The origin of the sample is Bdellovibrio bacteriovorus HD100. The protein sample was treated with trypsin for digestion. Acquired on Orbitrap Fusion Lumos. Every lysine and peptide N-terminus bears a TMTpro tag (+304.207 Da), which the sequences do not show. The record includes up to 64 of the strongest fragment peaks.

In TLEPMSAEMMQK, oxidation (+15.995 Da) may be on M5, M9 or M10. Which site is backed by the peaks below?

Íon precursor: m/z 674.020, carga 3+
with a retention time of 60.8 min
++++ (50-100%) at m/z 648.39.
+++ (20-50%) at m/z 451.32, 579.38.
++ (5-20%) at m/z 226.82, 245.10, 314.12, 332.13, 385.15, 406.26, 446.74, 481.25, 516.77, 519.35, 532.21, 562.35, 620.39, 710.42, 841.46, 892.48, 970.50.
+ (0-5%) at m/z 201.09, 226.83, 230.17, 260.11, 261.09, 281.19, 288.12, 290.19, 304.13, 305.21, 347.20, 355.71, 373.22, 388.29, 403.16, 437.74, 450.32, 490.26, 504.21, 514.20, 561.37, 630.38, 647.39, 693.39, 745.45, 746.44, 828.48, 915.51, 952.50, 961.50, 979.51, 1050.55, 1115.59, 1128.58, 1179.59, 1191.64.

The site is M5, and the peptide is written TLEPM(ox)SAEMMQK. Take y4 at 841.46, b5 at 892.48 and y5 at 970.50: this evidence fits M5 and not M9. Judged by y3 at 710.42, y4 at 841.46 and b5 at 892.48, the fit is to M5 and not to M10.

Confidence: 0.99
Ions assigned:
201.09 → int. AE
245.10 → int. PM(ox)
260.11 → int. MQ
261.09 → int. EM
288.12 → int. SAE
290.19 → y2^2+
305.21 → intact tag
314.12 → int. PM(ox)S-H2O
332.13 → int. PM(ox)S
347.20 → y3-NH3^2+
355.71 → y3^2+
403.16 → int. PM(ox)SA
406.26 → b1
451.32 → y1
519.35 → b2
532.21 → int. PM(ox)SAE
561.37 → y2-H2O
562.35 → y2-NH3
579.38 → y2
620.39 → a3
630.38 → b3-H2O
648.39 → b3
693.39 → y3-NH3
710.42 → y3
828.48 → b5-CH4SO
841.46 → y4
892.48 → b5
915.51 → b6-CH4SO
952.50 → y5-H2O
961.50 → b6-H2O
970.50 → y5
979.51 → b6
1050.55 → b7
1115.59 → b8-CH4SO
1128.58 → y7
1179.59 → b8